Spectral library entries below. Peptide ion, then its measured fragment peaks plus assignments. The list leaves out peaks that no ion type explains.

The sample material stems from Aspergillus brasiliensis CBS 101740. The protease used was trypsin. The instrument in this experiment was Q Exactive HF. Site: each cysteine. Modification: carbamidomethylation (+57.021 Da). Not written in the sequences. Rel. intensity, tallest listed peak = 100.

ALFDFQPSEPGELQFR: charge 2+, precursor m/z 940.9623
* 157.133 13 [a2]
* 175.119 9 [y1]
* 185.128 13 [b2]
* 235.108 4 [int. FD-28]
* 263.102 11 [int. FD]
* 276.135 5 [int. FQ]
* 332.196 4 [b3]
* 376.189 4 [int. LFD]
* 391.161 4 [int. DFQ]
* 410.170 5 [int. FDF]
* 447.221 10 [b4]
* 563.327 6 [y4]
* 566.293 6 [a5]
* 594.296 6 [b5]
* 635.316 6 [y11-18^2+]
* 722.355 4 [b6]
* 846.444 39 [y7]
* 1062.510 5 [y9]
* 1159.573 100 [y10]
* 1270.595 6 [y11-17]
* 1271.590 6 [y11-17 isotope]
* 1287.632 10 [y11]
Estimated probability: 99%